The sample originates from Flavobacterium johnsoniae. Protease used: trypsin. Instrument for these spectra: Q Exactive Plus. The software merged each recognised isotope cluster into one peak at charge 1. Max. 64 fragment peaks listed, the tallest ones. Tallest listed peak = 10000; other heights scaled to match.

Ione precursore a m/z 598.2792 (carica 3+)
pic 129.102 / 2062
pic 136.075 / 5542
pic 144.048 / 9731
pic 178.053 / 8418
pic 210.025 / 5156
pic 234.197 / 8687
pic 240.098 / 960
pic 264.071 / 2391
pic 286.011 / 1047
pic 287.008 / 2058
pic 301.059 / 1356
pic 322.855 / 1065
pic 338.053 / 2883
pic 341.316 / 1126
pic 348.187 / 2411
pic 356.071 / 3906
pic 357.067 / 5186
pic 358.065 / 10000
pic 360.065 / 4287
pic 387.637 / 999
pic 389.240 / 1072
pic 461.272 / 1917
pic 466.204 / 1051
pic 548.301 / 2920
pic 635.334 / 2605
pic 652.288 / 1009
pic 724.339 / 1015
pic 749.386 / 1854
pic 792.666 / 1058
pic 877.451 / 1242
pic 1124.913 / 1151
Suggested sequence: EQHAWTYGANSSIGSGK
ID confidence: firm
Mods: none
Share of listed intensity explained: 25%
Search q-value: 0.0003
Annotation: 136.075 = Imm-Y, 548.301 = y6, 635.334 = y7, 348.187 = y4, 129.102 = y1-H2O, 461.272 = y5, 749.386 = y8, 877.451 = y10, 466.204 = b4, 652.288 = b5, 240.098 = b2-H2O